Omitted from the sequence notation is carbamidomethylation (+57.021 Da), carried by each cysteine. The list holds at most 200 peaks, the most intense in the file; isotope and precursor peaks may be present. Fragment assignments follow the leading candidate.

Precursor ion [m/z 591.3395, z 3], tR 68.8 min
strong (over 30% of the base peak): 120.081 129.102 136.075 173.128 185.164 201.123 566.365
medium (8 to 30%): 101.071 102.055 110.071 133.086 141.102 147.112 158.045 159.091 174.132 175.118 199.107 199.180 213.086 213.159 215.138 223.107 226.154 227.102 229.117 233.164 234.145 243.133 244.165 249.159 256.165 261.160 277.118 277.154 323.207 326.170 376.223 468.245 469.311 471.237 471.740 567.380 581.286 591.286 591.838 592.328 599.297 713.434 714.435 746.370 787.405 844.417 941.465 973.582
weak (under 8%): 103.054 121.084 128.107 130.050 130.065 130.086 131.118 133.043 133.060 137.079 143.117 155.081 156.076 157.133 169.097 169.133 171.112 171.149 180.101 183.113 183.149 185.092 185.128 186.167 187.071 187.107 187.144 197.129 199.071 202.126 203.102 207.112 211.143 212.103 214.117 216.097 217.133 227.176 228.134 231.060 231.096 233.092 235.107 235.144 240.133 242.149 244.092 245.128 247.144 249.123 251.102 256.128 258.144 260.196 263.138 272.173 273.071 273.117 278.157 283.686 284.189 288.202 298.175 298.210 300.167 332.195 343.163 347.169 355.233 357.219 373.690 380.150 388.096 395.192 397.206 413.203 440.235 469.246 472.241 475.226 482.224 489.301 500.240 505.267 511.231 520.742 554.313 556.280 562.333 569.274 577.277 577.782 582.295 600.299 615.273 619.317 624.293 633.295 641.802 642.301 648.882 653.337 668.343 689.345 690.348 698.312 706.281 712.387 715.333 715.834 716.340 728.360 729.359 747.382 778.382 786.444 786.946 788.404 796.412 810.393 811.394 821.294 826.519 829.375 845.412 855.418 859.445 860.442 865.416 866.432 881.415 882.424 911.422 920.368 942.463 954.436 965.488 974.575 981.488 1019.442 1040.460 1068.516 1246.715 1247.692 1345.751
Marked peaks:
147.112	y1
244.165	y2
469.311	y4
566.365	y5
283.686	y5++
713.434	y6
357.219	y6++
826.519	y7
973.582	y8
1246.715	y11
786.444	y14++
201.123	b2
298.175	b3
129.102	y1-H2O
130.086	y1-NH3
226.154	y2-H2O
355.233	y3-NH3
183.113	b2-H2O
173.128	a2
323.207	internal-PPK
326.170	internal-VPE
413.203	internal-PEVS
102.055	Imm-E
120.081	Imm-F
121.084	Imm-F 13C
174.132	a2 13C
202.126	b2 13C
714.435	y6 13C
786.946	y14++ 13C
Suggested sequence: TVPEVSSVFIFPPKPK
Assignment confidence: near certain, 99%
Mods: none
Formula: C86H134N18O22
Calculated monoisotopic mass: 1770.9920 Da
Error: +2.6 ppm
Explained intensity: 32%
Backbone bonds with an ion: 10 of 15
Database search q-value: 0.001
Stretches of unproven order: T1-V2, E4-V5, S6-V8, P13-K14

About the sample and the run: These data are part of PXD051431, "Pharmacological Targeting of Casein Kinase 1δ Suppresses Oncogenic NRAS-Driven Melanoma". Organism: Homo sapiens. Sample details: material: cells; treatment: bait: FLAG-S-USP46; extract: tandem affinity purification (anti-FLAG then S-protein). Digestion was done with trypsin. Fragmentation: HCD; instrument: Q Exactive.